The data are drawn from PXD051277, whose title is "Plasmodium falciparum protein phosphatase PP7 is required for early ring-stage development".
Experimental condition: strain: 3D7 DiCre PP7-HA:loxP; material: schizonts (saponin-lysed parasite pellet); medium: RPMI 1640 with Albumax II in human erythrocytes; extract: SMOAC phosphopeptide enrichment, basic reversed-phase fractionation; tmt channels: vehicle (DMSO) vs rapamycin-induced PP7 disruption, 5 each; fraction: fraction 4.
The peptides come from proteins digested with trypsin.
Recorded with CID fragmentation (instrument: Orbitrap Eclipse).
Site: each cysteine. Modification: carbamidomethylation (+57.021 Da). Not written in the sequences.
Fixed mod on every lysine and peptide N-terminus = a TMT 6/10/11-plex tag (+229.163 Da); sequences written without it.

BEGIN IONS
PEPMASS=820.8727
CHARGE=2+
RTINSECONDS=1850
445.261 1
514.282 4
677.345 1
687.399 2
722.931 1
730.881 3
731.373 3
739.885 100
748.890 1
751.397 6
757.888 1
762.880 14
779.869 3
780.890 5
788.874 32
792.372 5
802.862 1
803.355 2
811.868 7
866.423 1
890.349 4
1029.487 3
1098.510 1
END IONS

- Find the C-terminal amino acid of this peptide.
  Residue: lysine (K).

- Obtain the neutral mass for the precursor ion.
  Applying (m/z − 1.00728) × 2 yields 1639.731 Da.

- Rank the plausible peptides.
  * SQS(+79.97)YDM(+15.99)NNK - probable, 95%

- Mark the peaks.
  445.261: b2; 514.282: b3-H3PO4; 677.345: b4-H3PO4; 687.399: y4-CH4SO; 751.397: y4; 788.874: p-CH4SO++; 792.372: b5-H3PO4; 811.868: p-H2O++; 866.423: y5; 890.349: b5; 1029.487: y6; 1098.510: y7-H3PO4

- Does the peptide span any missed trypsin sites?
  Missed sites: 0.

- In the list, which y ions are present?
  y4, y5 and y6.

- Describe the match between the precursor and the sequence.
  The theoretical m/z is 820.8732, which gives an error of -0.6 ppm.

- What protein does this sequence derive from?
  Uncharacterized protein (PF3D7_1308400, C0H5A6), residues 701 to 709.